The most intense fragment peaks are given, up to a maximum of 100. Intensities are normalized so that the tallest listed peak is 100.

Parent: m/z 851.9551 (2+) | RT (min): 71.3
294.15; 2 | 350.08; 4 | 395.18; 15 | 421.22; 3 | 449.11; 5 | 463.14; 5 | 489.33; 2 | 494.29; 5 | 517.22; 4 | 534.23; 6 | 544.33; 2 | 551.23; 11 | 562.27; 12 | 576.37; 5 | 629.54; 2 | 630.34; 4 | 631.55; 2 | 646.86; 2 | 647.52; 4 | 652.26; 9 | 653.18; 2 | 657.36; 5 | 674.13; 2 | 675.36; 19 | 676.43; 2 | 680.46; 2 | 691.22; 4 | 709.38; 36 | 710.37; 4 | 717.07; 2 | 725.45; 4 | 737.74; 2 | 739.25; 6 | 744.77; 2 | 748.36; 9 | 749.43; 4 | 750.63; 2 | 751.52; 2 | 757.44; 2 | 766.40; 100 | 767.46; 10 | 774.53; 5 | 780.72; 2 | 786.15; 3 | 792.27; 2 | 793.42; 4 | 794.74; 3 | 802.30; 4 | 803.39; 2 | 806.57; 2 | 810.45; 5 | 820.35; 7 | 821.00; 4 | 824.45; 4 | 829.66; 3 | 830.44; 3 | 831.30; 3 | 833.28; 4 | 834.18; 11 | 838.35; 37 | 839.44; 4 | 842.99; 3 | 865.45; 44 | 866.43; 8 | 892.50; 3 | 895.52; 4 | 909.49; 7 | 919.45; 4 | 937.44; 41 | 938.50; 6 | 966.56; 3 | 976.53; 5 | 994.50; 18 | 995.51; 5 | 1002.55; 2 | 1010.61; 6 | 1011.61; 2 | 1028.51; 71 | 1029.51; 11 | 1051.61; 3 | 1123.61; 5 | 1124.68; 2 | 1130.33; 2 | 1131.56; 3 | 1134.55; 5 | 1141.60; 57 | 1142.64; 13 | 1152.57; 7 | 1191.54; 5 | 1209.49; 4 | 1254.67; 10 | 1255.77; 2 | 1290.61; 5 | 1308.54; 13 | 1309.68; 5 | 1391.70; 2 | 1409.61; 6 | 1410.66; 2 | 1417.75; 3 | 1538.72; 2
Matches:
1. VGEYILYVGGTGVTFK [firm, 99%]
Modifications: none
Elemental formula: C81H123N17O23
Calculated mass: 1701.8978 Da
Precursor mass error: -1.2 ppm
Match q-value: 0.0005
Observed mass: 1701.896 Da
Order not shown by the fragments: V1-E3, F15-K16
Peak assignments:
| m/z | ion |
|---|---|
| 294.15 | y2 |
| 395.18 | y3 |
| 494.29 | y4 |
| 551.23 | y5 |
| 652.26 | y6 |
| 709.38 | y7 |
| 766.40 | y8 |
| 865.45 | y9 |
| 1028.51 | y10 |
| 1141.60 | y11 |
| 1254.67 | y12 |
| 1417.75 | y13 |
| 449.11 | b4 |
| 562.27 | b5 |
| 675.36 | b6 |
| 838.35 | b7 |
| 937.44 | b8 |
| 994.50 | b9 |
| 1051.61 | b10 |
| 1152.57 | b11 |
| 1209.49 | b12 |
| 1308.54 | b13 |
| 1409.61 | b14 |
| 748.36 | y8-H2O |
| 1123.61 | y11-H2O |
| 544.33 | b5-H2O |
| 657.36 | b6-H2O |
| 820.35 | b7-H2O |
| 919.45 | b8-H2O |
| 976.53 | b9-H2O |
| 1134.55 | b11-H2O |
| 1191.54 | b12-H2O |
| 1290.61 | b13-H2O |
| 1391.70 | b14-H2O |
| 1538.72 | b15-H2O |
| 421.22 | a4 |
| 810.45 | a7 |
| 909.49 | a8 |
| 653.18 | y6 iso1 |
| 676.43 | b6 iso1 |
| 710.37 | y7 iso1 |
| 767.46 | y8 iso1 |
| 839.44 | b7 iso1 |
| 866.43 | y9 iso1 |
| 938.50 | b8 iso1 |
| 995.51 | b9 iso1 |
| 1029.51 | y10 iso1 |
| 1124.68 | y11-H2O iso1 |
| 1142.64 | y11 iso1 |
| 1255.77 | y12 iso1 |
| 1309.68 | b13 iso1 |
| 1410.66 | b14 iso1 |

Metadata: The peptides result from digestion with trypsin. Mass spectrometer: LTQ Orbitrap Velos. Fragmentation method: CID. Low-resolution MS/MS; allow 0.5 m/z on fragment masses.